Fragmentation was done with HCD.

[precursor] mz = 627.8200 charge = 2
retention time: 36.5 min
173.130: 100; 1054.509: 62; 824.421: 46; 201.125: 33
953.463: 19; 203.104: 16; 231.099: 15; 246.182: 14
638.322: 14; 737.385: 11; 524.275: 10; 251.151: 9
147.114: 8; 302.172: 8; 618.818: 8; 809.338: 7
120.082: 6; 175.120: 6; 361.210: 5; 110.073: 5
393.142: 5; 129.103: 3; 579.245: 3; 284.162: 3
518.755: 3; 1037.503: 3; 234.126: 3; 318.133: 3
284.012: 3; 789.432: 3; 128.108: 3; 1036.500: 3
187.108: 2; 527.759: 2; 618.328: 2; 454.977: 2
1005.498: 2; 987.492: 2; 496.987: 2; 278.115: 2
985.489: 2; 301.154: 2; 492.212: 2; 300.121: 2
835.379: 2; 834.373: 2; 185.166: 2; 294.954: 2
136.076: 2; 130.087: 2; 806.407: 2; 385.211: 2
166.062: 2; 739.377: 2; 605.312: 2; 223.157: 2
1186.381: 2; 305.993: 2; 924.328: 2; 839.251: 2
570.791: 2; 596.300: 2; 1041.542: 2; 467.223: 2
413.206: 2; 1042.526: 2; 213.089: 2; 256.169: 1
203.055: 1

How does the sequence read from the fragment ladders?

The precursor at m/z 627.8200 with charge 2+ has a neutral mass of 1253.625 Da.

Start at 19.018 (water plus a proton) and follow the y series from the C-terminus:
y1 147.114: +128.096 = K
y2 246.182: +99.068 = V
y3 361.210: +115.028 = D
y4 524.275: +163.065 = Y
y5 638.322: +114.047 = N
y6 737.385: +99.063 = V
y7 824.421: +87.036 = S
y8 953.463: +129.042 = E
y9 1054.509: +101.046 = T
Delta (MH+ - last y): 200.12 = a gap that could be L/I + S, or T + V

For the b series, read from the N-terminus and start from a proton (1.007):
b2 201.125: +200.118 = a gap that could be L/I + S, or T + V
b3 302.172: +101.047 = T

Together the steps give <200.118>TESVNYDVK, with each open stretch written as its mass.

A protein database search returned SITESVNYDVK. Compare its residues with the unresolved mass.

SI weighs 200.116, for the gap of 200.118.
Peptide mass: 1253.614 Da (calculated).

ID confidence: very high
Annotated peaks: y1-18 129.103; y1-17 130.087; Imm-Y 136.076; y1 147.114; a2 173.130; internal SV 187.108; b2 201.125; internal TE-28 203.104; internal TE-18 213.089; internal TE 231.099; y2 246.182; internal NY 278.115; b3-18 284.162; internal TES-18 300.121; internal SVN 301.154; b3 302.172; internal TES 318.133; y3 361.210; internal NYD 393.142; b4-18 413.206; internal VNYD 492.212; y9-18(2+) 518.755; y4 524.275; y9(2+) 527.759; precursor-18(2+) 618.818; y5 638.322; y6 737.385; y7-18 806.407; y7 824.421; y8 953.463; y9-18 1036.500; y9-18+i 1037.503; y9 1054.509